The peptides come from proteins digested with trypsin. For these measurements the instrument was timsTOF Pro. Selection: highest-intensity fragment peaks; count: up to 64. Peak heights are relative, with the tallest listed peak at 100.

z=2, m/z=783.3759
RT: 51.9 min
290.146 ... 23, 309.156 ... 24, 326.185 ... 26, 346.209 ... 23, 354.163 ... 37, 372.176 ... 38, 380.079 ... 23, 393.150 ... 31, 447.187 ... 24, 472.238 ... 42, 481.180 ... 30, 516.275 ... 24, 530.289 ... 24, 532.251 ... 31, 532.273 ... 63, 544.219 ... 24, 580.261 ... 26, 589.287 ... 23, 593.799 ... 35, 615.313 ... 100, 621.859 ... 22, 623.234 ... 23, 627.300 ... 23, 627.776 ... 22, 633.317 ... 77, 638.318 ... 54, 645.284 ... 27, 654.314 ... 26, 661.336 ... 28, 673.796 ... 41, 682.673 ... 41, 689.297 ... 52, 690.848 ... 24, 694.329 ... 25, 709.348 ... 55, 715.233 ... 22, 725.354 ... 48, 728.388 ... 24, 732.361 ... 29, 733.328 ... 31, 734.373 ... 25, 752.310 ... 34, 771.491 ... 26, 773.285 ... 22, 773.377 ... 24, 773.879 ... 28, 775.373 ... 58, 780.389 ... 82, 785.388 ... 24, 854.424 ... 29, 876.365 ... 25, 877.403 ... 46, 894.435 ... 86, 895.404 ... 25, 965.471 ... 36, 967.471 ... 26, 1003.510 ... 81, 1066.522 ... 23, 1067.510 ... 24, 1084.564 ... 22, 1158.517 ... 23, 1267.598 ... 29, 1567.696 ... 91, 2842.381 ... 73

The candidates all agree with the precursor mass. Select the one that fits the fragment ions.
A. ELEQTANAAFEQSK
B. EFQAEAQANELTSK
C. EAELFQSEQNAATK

Answer: A
Matched b and y fragment ions: 7 for A, 0 for B and 0 for C.

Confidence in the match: confident
Fragment ions: y5 (638.32), y6 +A (709.35), y7 +A (780.39), y8 +N (894.44), y9 +A (965.47), y10 +T (1066.52), b3 +ELE (372.18), y8-NH3 (877.40), y11-NH3++ (589.29), b3-H2O (354.16), b6-H2O (654.31), int(LEQT) (472.24)